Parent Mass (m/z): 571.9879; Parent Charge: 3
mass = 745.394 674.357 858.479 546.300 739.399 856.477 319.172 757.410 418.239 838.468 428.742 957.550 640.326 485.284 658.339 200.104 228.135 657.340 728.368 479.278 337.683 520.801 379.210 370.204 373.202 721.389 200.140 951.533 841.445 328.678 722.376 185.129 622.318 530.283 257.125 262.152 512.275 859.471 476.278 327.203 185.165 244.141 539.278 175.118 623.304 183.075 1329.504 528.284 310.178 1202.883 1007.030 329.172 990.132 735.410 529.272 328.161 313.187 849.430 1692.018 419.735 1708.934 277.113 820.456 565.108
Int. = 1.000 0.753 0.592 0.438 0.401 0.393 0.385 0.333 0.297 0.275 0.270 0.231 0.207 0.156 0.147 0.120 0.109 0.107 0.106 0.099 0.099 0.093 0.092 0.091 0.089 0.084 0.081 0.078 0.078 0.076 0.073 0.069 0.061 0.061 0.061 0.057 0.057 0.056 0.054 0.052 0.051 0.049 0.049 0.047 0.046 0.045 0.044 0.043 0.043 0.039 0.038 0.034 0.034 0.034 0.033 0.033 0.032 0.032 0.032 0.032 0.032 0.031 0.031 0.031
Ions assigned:
| m/z | ion |
|---|---|
| 175.118 | y1 |
| 262.152 | y2 |
| 319.172 | y3 |
| 418.239 | y4 |
| 546.300 | y5 |
| 674.357 | y6 |
| 337.683 | y6(2+) |
| 745.394 | y7 |
| 373.202 | y7(2+) |
| 858.479 | y8 |
| 957.550 | y9 |
| 479.278 | y9(2+) |
| 228.135 | b2 |
| 327.203 | b3 |
| 658.339 | b6 |
| 757.410 | b7 |
| 856.477 | b8 |
| 244.141 | y2-18 |
| 528.284 | y5-18 |
| 529.272 | y5-17 |
| 328.678 | y6-18(2+) |
| 329.172 | y6-17(2+) |
| 728.368 | y7-17 |
| 841.445 | y8-17 |
| 735.410 | y14-17(2+) |
| 310.178 | b3-17 |
| 539.278 | b5-18 |
| 640.326 | b6-18 |
| 739.399 | b7-18 |
| 838.468 | b8-18 |
| 200.140 | a2 |
| 185.129 | internal-LA |
| 200.104 | internal-AQ |
| 257.125 | internal-QQ |
| 313.187 | internal-LAQ |
| 328.161 | internal-AQQ |
Proposed peptide: QVVETTVVLAQQVGSR, firm, 99%
Mods: none; Elemental formula: C73H128N22O25; Error: -0.1 ppm; Share of listed intensity explained: 79%; Bonds covered: 12 of 15; From protein: U2 snRNP component prp10 (prp10, Q10178); Location: 733-748; Species: Schizosaccharomyces pombe; Stretches of unproven order: Q1-V2, E4-T6

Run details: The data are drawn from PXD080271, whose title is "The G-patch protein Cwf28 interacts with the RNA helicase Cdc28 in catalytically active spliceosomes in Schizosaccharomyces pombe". Sample origin: Schizosaccharomyces pombe. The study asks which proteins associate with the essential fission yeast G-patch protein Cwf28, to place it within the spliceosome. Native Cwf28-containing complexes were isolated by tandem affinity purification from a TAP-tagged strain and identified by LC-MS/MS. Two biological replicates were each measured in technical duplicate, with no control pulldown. Sample details: strain: h- cwf28-TAP::KanMX4; genotype: Cwf28 C-terminally TAP-tagged; material: tandem affinity purification eluate from cells; treatment: bait: Cwf28-TAP; medium: YE + 5S, 32 °C; extract: tandem affinity purification, tryptic digest. Protease: trypsin. Acquisition: HCD on LTQ Orbitrap Elite.